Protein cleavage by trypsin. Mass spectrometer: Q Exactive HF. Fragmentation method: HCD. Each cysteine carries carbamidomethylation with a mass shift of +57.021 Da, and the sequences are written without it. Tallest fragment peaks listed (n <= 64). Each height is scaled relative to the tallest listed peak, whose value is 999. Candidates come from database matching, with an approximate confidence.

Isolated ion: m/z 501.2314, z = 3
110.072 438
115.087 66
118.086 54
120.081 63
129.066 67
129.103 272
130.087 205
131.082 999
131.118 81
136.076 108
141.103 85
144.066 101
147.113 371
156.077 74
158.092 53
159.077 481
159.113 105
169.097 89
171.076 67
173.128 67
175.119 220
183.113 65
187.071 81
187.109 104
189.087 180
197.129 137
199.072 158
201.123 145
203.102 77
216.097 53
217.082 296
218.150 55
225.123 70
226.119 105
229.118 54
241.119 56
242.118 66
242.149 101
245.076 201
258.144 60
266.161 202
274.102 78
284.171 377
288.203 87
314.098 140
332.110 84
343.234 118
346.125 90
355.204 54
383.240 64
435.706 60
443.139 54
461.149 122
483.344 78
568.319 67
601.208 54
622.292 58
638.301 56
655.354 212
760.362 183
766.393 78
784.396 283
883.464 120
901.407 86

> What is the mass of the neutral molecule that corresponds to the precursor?
1500.672 Da, which is the difference m/z − 1.00728 multiplied by 3.

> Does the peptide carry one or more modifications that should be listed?
No, there is none to report.

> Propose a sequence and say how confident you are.
SADTDEVESNAVHK (almost certain)

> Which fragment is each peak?
y_1+ = 147.11, y_2+ = 284.17, y_3+ = 383.24, y_5+ = 568.32, y_6+ = 655.35, y_7+ = 784.40, y_8+ = 883.46, b_2+ = 159.08, b_3+ = 274.10, y_1-H2O+ = 129.10, y_1-NH3+ = 130.09, y_2-H2O+ = 266.16, b_6-H2O+ = 601.21, a_2+ = 131.08, internal AD = 187.07, internal DT-CO = 189.09, internal DT-H2O = 199.07, internal EV-CO = 201.12, internal DT = 217.08, internal EV = 229.12, internal DE = 245.08, internal DTD-H2O = 314.10, internal DTD = 332.11, internal TDE = 346.13, internal DTDE = 461.15, immonium H = 110.07

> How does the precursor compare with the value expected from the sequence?
Theoretical m/z = 501.2304, thus error = +2.1 ppm.

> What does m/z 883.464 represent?
m/z 883.464 is due to y_8+, that is, the last 8 residues (VESNAVHK), charge 1+.